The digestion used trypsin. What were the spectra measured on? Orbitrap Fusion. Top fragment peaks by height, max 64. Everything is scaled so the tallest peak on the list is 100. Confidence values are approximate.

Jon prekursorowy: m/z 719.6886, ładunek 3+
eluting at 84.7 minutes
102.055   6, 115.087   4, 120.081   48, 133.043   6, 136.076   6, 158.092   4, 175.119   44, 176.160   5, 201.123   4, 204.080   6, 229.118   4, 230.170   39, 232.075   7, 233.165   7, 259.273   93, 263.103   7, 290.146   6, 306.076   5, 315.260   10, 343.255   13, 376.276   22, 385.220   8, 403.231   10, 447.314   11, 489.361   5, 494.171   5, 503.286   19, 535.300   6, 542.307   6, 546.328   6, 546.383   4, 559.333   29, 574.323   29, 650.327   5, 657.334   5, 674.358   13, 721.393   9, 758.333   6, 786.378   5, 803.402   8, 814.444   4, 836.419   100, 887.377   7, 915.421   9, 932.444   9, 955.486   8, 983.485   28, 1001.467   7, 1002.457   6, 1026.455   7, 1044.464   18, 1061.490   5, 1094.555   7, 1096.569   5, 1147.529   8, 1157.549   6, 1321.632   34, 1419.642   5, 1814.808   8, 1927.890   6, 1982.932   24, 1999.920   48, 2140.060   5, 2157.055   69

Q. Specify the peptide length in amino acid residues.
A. Number of residues: 15.

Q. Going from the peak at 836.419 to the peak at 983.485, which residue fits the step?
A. The difference is 147.066, which corresponds to phenylalanine (F), residue mass 147.068.

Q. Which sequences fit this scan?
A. {"[+229.1629]-LC[+57.0215]AFDFIEEEDRLDR": "99%"}

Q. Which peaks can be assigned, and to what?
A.
- 102.055: imm. E
- 120.081: imm. F
- 133.043: imm. C(cam)
- 158.092: y1-NH3+
- 175.119: y1+
- 201.123: internal-LD-CO
- 204.080: internal-C[+57.0215]A-CO
- 229.118: internal-LD
- 230.170: intact tag
- 232.075: internal-C[+57.0215]A
- 263.103: internal-FD
- 290.146: y2+
- 315.260: a1+
- 343.255: b1+
- 385.220: y3-H2O+
- 403.231: y3+
- 494.171: internal-C[+57.0215]AFD
- 503.286: b2+
- 542.307: y4-NH3+
- 546.328: a3+
- 559.333: y4+
- 574.323: b3+
- 657.334: y5-NH3+
- 674.358: y5+
- 721.393: b4+
- 786.378: y6-NH3+
- 803.402: y6+
- 836.419: b5+
- 915.421: y7-NH3+
- 932.444: y7+
- 983.485: b6+
- 1044.464: y8-NH3+
- 1061.490: y8+
- 1096.569: b7+
- 1157.549: y9-NH3+
- 1321.632: y10+
- 1419.642: y11-NH3+
- 1814.808: y14+
- 1982.932: b14+
- 2157.055: prec+